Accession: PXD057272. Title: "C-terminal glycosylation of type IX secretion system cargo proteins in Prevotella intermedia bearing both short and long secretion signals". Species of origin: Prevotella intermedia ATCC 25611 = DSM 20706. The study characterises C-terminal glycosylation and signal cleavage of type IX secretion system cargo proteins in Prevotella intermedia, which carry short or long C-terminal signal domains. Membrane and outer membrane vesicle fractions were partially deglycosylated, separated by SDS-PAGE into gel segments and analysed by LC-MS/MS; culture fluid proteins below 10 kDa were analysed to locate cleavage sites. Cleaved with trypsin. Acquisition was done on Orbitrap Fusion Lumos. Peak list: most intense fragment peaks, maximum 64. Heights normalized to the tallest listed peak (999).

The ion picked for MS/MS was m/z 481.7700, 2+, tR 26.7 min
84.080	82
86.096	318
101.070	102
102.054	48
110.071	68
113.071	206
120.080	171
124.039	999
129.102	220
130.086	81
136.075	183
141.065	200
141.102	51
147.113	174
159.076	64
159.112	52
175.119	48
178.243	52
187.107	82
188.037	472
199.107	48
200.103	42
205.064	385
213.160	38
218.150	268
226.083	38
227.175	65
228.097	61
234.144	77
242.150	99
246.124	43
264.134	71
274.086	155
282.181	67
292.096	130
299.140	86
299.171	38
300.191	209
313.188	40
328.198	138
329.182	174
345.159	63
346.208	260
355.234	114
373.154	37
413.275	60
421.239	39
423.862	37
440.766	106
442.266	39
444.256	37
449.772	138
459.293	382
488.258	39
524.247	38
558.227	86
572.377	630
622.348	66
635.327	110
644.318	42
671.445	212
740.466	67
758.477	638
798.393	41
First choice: GM[Oxidation]SVLLQAK (prob. 99%)
Precursor error: -1.3 ppm
Share of listed intensity explained: 63%
Bond coverage: 7 of 8
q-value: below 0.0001
Neutral mass: 961.525 Da
Peaks accounted for:
  758.477 y7
  572.377 y5
  205.064 b2
  459.293 y4
  86.096 immonium L/I
  218.150 y2
  346.208 y3
  129.102 y1-H2O
  671.445 y6
  300.191 SVL internal
  141.065 b2-CH4SO
  147.113 y1
  329.182 y3-NH3
  274.086 b3-H2O
  449.772 prec-CH4SO^2
  328.198 y3-H2O
  292.096 b3
  355.234 LLQ internal
  101.070 immonium Q
  242.150 LQ internal
  84.080 immonium K-NH3
  187.107 SV internal
  130.086 y1-NH3
  740.466 y7-H2O
  282.181 SVL-H2O internal
  227.175 LL internal
  228.097 b3-CH4SO
  413.275 SVLL internal
  159.112 SV-CO internal
  200.103 QA internal
  313.188 LQA internal
  442.266 y4-NH3
  213.160 VL internal
  373.154 b4-H2O
  444.256 y8-H2O^2